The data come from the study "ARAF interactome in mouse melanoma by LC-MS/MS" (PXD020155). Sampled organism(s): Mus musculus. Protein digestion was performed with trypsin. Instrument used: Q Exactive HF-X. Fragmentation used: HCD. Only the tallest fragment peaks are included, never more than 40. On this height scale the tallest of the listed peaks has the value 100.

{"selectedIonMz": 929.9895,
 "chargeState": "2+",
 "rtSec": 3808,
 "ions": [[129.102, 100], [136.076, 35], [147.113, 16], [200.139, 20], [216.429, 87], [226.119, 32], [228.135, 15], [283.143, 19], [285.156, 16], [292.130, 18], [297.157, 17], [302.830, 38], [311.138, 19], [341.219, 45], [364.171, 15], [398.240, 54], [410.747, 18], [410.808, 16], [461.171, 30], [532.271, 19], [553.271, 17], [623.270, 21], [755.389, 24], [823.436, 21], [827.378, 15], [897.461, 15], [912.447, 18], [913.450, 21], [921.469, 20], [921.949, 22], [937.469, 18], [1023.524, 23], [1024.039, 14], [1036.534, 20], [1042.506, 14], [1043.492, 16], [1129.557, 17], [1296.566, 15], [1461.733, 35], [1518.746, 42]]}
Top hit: YFELEVRVPQAEGPPK (high)
Theoretical neutral mass: 1857.9625 Da; Error: +1.0 ppm; Bonds covered: 7 of 15; Organism: Mus musculus; Observed mass: 1857.964 Da
Peak identities:
129.102 y1-H2O
136.076 imm Y
147.113 y1
283.143 a2
297.157 int PQA
311.138 b2
341.219 y3
398.240 y4
553.271 b4
823.436 y8
921.469 p-NH3++
937.469 b7
1036.534 b8
1461.733 b12
1518.746 b13